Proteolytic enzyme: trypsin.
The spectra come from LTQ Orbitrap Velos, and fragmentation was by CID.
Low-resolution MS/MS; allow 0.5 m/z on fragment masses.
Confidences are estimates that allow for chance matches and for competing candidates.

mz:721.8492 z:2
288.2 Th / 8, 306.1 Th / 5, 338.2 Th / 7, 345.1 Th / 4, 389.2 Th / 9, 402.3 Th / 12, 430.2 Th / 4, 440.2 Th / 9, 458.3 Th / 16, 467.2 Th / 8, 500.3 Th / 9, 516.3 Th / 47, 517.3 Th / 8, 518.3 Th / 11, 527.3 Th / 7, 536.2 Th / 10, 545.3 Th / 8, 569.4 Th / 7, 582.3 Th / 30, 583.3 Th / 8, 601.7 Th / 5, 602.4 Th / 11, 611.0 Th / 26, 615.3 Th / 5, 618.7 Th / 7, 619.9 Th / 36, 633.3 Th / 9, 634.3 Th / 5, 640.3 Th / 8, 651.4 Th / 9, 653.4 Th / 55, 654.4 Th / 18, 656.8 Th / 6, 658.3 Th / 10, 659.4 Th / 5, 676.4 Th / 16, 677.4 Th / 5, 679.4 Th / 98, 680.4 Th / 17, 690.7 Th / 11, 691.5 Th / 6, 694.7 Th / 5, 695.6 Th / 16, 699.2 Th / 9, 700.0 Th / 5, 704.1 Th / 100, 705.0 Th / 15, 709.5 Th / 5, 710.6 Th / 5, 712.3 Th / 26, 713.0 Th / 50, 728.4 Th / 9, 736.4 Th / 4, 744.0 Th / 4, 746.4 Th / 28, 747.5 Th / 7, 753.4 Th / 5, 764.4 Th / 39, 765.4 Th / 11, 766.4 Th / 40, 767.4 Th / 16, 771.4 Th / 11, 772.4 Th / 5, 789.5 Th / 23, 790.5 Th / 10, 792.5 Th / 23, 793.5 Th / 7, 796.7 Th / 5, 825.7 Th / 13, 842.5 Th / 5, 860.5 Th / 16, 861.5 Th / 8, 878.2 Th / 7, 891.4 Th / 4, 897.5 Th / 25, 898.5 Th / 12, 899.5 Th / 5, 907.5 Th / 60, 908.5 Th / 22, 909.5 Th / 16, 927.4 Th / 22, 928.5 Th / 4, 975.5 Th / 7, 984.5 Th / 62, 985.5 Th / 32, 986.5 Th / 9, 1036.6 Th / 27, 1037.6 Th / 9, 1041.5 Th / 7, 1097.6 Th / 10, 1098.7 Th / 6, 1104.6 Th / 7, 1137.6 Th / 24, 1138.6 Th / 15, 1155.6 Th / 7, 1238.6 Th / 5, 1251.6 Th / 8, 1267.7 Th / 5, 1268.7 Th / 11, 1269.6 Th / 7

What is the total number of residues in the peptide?
The peptide has 12 residues.

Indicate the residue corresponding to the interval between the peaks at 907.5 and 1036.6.
The separation is 129.1, consistent with glutamate (E) at residue mass 129.0.

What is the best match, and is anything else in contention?
GFTTEDIYNNLR [firm, 99%]

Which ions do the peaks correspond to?
y3 +NLR = 402.3, y4 +N = 516.3, y5 +Y = 679.4, y6 +I = 792.5, y7 +D = 907.5, y8 +E = 1036.6, y9 +T = 1137.6, y9++ = 569.4, y10 +T = 1238.6, y10++ = 619.9, b3 +GFT = 306.1, b5 +TE = 536.2, b6 +D = 651.4, b7 +I = 764.4, b8 +Y = 927.4, b9 +N = 1041.5, b10 +N = 1155.6, b11 +L = 1268.7, b4-H2O = 389.2, b5-H2O = 518.3, b6-H2O = 633.3, b7-H2O = 746.4, b11-NH3 = 1251.6, a7 = 736.4, b3-H2O or y2 = 288.2, precursor-H2O++ = 713.0, y4 M+1 = 517.3, b6-H2O M+1 = 634.3, y5 M+1 = 680.4, b7-H2O M+1 = 747.5, b7 M+1 = 765.4, y6 M+1 = 793.5, y7 M+1 = 908.5, b8 M+1 = 928.5, y8 M+1 = 1037.6, y9 M+1 = 1138.6, b11 M+1 = 1269.6